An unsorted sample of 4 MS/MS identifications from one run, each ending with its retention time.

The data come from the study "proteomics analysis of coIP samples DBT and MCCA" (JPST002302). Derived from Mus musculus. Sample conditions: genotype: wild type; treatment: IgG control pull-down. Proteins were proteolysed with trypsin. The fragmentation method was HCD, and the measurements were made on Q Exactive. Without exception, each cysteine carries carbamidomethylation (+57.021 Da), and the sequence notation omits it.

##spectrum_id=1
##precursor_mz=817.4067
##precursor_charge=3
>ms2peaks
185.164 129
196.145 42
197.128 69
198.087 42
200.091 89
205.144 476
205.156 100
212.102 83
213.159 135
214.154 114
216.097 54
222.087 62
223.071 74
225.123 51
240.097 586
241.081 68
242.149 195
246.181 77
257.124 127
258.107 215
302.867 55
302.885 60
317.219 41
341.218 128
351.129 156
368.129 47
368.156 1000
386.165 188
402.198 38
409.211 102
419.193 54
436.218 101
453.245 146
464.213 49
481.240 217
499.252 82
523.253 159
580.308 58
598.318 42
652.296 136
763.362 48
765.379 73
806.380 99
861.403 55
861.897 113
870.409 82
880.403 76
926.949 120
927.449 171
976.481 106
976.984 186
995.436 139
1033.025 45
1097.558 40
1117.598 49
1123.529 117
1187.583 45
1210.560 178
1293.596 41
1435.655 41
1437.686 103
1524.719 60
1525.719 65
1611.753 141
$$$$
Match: EQQIVIQSSGGLSKDDIENM(diox)VK, 0.90
Peak labels:
internal IV-CO 185.164
internal QS-H2O 198.087
internal IV 213.159
internal QI-CO 214.154
internal QS 216.097
b2-H2O 240.097
b2-NH3 241.081
internal QI 242.149
y2 246.181
internal QQ 257.124
b2 258.107
internal QIV 341.218
b3-H2O 368.156
b3 386.165
y3 409.211
b4-H2O 481.240
b4 499.252
y4 523.253
b5-H2O 580.308
b5 598.318
y5 652.296
y6 765.379
y15++ 806.380
y16-H2O++ 861.403
y16-NH3++ 861.897
y16++ 870.409
y7 880.403
y17++ 926.949
y17++ isotope 927.449
y18++ 976.481
y18++ isotope 976.984
y8 995.436
y19++ 1033.025
y9 1123.529
y10 1210.560
y13 1437.686
y14 1524.719
y14 isotope 1525.719
y15 1611.753
Elution time: 21.6 minutes

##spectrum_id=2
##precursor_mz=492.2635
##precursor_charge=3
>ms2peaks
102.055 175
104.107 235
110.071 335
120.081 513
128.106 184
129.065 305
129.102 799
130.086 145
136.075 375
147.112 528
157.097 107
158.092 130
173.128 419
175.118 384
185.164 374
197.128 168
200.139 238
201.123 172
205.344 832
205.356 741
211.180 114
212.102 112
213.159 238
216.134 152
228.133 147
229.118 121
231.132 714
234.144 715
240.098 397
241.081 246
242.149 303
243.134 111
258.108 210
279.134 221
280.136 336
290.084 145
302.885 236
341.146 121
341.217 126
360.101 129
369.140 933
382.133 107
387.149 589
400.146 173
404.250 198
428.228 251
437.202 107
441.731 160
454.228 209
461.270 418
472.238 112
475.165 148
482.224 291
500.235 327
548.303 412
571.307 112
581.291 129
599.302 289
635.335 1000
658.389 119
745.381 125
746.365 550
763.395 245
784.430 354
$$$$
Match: EQQ(deam)IVIQSSGGLSK, 0.98
Peak labels:
a1 102.055
y1-H2O 129.102
y1-NH3 130.086
y1 147.112
internal LS-CO 173.128
internal IV-CO 185.164
internal LS 201.123
internal IV 213.159
y2-H2O 216.134
internal GGL 228.133
y2 234.144
b2-H2O 240.098
b2-NH3 241.081
internal IQ 242.149
internal Q(deam)I 243.134
b2 258.108
internal VIQ 341.217
b3-H2O 369.140
b3 387.149
y4 404.250
y5 461.270
a4 472.238
b4-H2O 482.224
b4 500.235
y6 548.303
a5 571.307
b5-H2O 581.291
b5 599.302
y7 635.335
y8-H2O 745.381
y8-NH3 746.365
y8 763.395
Elution time: 16.9 minutes

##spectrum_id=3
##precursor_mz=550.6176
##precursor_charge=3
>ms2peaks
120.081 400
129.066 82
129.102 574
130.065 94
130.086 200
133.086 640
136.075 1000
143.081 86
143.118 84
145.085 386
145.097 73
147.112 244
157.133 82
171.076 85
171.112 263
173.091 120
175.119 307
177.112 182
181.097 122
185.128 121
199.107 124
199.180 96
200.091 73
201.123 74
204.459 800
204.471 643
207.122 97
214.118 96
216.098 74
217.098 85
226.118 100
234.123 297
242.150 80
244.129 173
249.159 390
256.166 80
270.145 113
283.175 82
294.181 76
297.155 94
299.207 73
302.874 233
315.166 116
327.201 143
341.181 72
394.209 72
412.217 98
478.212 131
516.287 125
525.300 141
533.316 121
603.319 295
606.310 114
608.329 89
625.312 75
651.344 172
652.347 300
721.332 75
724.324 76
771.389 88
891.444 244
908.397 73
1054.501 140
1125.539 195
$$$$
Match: PTAAALAYGLDKSEDK, 0.99
Peak labels:
y1-H2O 129.102
y1-NH3 130.086
Imm-Y 136.075
y1 147.112
a2 171.112
b2-H2O 181.097
b2 199.107
internal AAA 214.118
a3 242.150
y2-H2O 244.129
internal AAL 256.166
b3 270.145
internal TAAA 315.166
internal AAAL 327.201
b4 341.181
b5-H2O 394.209
b5 412.217
y4 478.212
b6 525.300
y5 606.310
y6 721.332
y8 891.444
y9 1054.501
y10 1125.539
Elution time: 18.9 minutes

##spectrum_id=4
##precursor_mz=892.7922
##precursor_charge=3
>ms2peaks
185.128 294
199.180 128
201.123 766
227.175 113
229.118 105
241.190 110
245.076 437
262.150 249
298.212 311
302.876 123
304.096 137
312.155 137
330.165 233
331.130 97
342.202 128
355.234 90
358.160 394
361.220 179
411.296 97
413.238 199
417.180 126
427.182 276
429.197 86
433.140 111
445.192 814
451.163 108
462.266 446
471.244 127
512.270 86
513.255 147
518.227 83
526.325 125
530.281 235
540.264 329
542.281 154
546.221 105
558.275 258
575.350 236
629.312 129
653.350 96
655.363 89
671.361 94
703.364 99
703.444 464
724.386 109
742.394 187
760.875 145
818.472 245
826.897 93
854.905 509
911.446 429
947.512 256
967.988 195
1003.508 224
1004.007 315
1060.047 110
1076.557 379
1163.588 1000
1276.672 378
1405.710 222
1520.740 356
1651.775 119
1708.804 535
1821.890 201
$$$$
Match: SLQ(deam)DIIAILGMDELSEEDKLTVSR, 0.99
Peak labels:
internal IA 185.128
internal II-CO 199.180
b2 201.123
internal II 227.175
internal DI 229.118
internal Q(deam)D 245.076
y2 262.150
internal IIA 298.212
internal GMD 304.096
b3-H2O 312.155
b3 330.165
internal DII 342.202
internal AILG 355.234
internal LQ(deam)D 358.160
y3 361.220
internal IIAI 411.296
internal DIIA 413.238
internal LGMD 417.180
b4-H2O 427.182
internal GMDE 433.140
b4 445.192
y4 462.266
internal LQ(deam)DI 471.244
a5 530.281
b5-H2O 540.264
b5 558.275
y5 575.350
b6-H2O 653.350
b6 671.361
y12++ 703.364
y6 703.444
b7-H2O 724.386
b7 742.394
y13++ 760.875
y7 818.472
y15++ 854.905
y16++ 911.446
y8 947.512
y17++ 967.988
y18++ 1003.508
y18++ isotope 1004.007
y19++ 1060.047
y9 1076.557
y10 1163.588
y11 1276.672
y12 1405.710
y13 1520.740
y14 1651.775
y15 1708.804
y16 1821.890
Elution time: 41.6 minutes